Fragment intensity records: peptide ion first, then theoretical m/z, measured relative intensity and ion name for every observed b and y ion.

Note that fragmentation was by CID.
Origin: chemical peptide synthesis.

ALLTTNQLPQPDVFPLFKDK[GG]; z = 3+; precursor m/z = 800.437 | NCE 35
252.642  2 [y(3)²⁺] | 261.156  4 [y(1)] | 298.213  7 [b(3)] | 376.183  4 [y(2)] | 382.719  3 [y(5)²⁺]
399.260  6 [b(4)] | 431.245  37 [y(6)²⁺] | 500.308  4 [b(5)] | 504.278  28 [y(3)] | 554.313  1 [y(8)²⁺]
614.351  4 [b(6)] | 651.346  23 [y(4)] | 660.353  43 [y(10)²⁺] | 724.383  9 [y(11)²⁺] | 742.409  11 [b(7)]
764.430  15 [y(5)] | 772.909  91 [y(12)²⁺] | 829.451  31 [y(13)²⁺] | 855.493  28 [b(8)] | 861.483  100 [y(6)]
893.480  16 [y(14)²⁺] | 950.502  49 [y(15)²⁺] | 952.546  2 [b(9)] | 1001.026  21 [y(16)²⁺] | 1008.551  24 [y(7)]
1051.549  51 [y(17)²⁺] | 1070.078  2 [b(19)²⁺] | 1080.605  23 [b(10)] | 1108.092  61 [y(18)²⁺] | 1292.684  2 [b(12)]
1319.699  11 [y(10)] | 1391.753  9 [b(13)] | 1538.821  7 [b(14)] | 1544.811  3 [y(12)]

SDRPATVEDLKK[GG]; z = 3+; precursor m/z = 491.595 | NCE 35
195.129  2 [y(2)²⁺] | 203.066  3 [b(2)] | 251.671  5 [y(3)²⁺] | 261.156  19 [y(1)] | 309.184  11 [y(4)²⁺]
314.656  8 [b(6)²⁺] | 359.167  8 [b(3)] | 364.190  100 [b(7)²⁺] | 373.706  14 [y(5)²⁺] | 389.251  21 [y(2)]
423.240  19 [y(6)²⁺] | 428.712  65 [b(8)²⁺] | 456.220  22 [b(4)] | 473.764  65 [y(7)²⁺] | 486.225  54 [b(9)²⁺]
502.335  33 [y(3)] | 509.282  15 [y(8)²⁺] | 527.257  14 [b(5)] | 542.767  11 [b(10)²⁺] | 557.809  4 [y(9)²⁺]
606.815  13 [b(11)²⁺] | 617.362  80 [y(4)] | 628.305  52 [b(6)] | 635.859  10 [y(10)²⁺] | 693.373  3 [y(11)²⁺]
727.373  47 [b(7)] | 746.404  66 [y(5)] | 845.473  5 [y(6)] | 856.416  5 [b(8)] | 971.443  5 [b(9)]
1084.527  3 [b(10)]

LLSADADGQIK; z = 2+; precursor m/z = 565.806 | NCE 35
227.175  22 [b(2)] | 260.197  2 [y(2)] | 314.207  5 [b(3)] | 385.245  2 [b(4)] | 445.277  7 [y(4)]
452.722  7 [y(9)²⁺] | 500.271  7 [b(5)] | 509.264  4 [y(10)²⁺] | 560.304  6 [y(5)] | 631.341  10 [y(6)]
686.336  4 [b(7)] | 746.368  20 [y(7)] | 817.405  12 [y(8)] | 871.416  3 [b(9)] | 904.437  100 [y(9)]
984.500  5 [b(10)] | 1017.521  1 [y(10)]

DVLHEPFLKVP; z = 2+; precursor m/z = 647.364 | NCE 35
215.103  2 [b(2)] | 540.316  11 [y(9)²⁺] | 589.850  100 [y(10)²⁺] | 594.288  3 [b(5)] | 700.439  1 [y(6)]
838.409  1 [b(7)] | 951.493  11 [b(8)] | 1079.625  10 [y(9)] | 1178.693  3 [y(10)]

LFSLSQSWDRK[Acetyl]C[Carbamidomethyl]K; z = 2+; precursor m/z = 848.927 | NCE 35
261.160  4 [b(2)] | 307.143  8 [y(2)] | 348.192  12 [b(3)] | 461.276  1 [b(4)] | 467.732  3 [y(6)²⁺]
477.249  10 [y(3)] | 511.248  4 [y(7)²⁺] | 548.308  3 [b(5)] | 575.277  3 [y(8)²⁺] | 610.807  2 [b(10)²⁺]
618.793  26 [y(9)²⁺] | 633.350  100 [y(4)] | 675.335  24 [y(10)²⁺] | 676.366  9 [b(6)] | 695.859  4 [b(11)²⁺]
718.851  94 [y(11)²⁺] | 748.377  21 [y(5)] | 763.398  4 [b(7)] | 775.875  4 [b(12)²⁺] | 792.385  27 [y(12)²⁺]
934.456  24 [y(6)] | 949.478  2 [b(8)] | 1021.488  49 [y(7)] | 1064.505  26 [b(9)] | 1149.547  16 [y(8)]
1220.606  18 [b(10)] | 1236.579  36 [y(9)] | 1349.663  4 [y(10)] | 1390.711  21 [b(11)] | 1436.695  11 [y(11)]
1550.742  8 [b(12)]

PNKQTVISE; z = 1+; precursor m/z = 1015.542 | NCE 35
340.198  6 [b(3)] | 468.257  8 [b(4)] | 569.304  5 [b(5)] | 668.373  44 [b(6)] | 676.351  2 [y(6)]
781.457  100 [b(7)] | 804.446  7 [y(7)] | 868.489  37 [b(8)] | 918.489  1 [y(8)]

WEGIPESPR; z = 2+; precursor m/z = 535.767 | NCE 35
272.172  2 [y(2)] | 293.153  1 [y(5)²⁺] | 316.129  15 [b(2)] | 359.204  3 [y(3)] | 373.151  9 [b(3)]
442.727  2 [y(8)²⁺] | 486.235  44 [b(4)] | 488.246  1 [y(4)] | 585.299  100 [y(5)] | 698.383  2 [y(6)]
712.330  2 [b(6)] | 755.405  32 [y(7)] | 884.447  2 [y(8)]

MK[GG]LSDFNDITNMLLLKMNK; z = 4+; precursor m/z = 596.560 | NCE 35
187.596  1 [b(2)²⁺] | 244.138  2 [b(3)²⁺] | 260.649  1 [y(4)²⁺] | 261.156  4 [y(2)] | 317.191  1 [y(5)²⁺]
345.168  3 [b(5)²⁺] | 373.733  1 [y(6)²⁺] | 374.186  15 [b(2)] | 392.196  5 [y(3)] | 402.563  2 [y(10)³⁺]
418.702  20 [b(6)²⁺] | 430.275  3 [y(7)²⁺] | 440.258  9 [y(11)³⁺] | 475.724  29 [b(7)²⁺] | 478.600  5 [y(12)³⁺]
487.270  9 [b(3)] | 495.796  6 [y(8)²⁺] | 516.614  19 [y(13)³⁺] | 520.291  7 [y(4)] | 533.237  48 [b(8)²⁺]
552.817  25 [y(9)²⁺] | 565.637  23 [y(14)³⁺] | 574.302  8 [b(4)] | 589.779  3 [b(9)²⁺] | 603.341  100 [y(10)²⁺]
633.375  13 [y(5)] | 640.303  6 [b(10)²⁺] | 659.883  61 [y(11)²⁺] | 664.681  6 [b(16)³⁺] | 670.685  14 [y(17)³⁺]
689.329  22 [b(5)] | 697.324  2 [b(11)²⁺] | 708.361  10 [b(17)³⁺] | 717.396  67 [y(12)²⁺] | 746.459  14 [y(6)]
751.397  10 [y(18)³⁺] | 762.845  2 [b(12)²⁺] | 774.418  39 [y(13)²⁺] | 819.387  3 [b(13)²⁺] | 836.397  20 [b(6)]
847.952  3 [y(14)²⁺] | 859.543  6 [y(7)] | 905.466  2 [y(15)²⁺] | 932.471  2 [b(15)²⁺] | 948.982  2 [y(16)²⁺]
950.440  3 [b(7)] | 990.584  4 [y(8)] | 1065.467  11 [b(8)]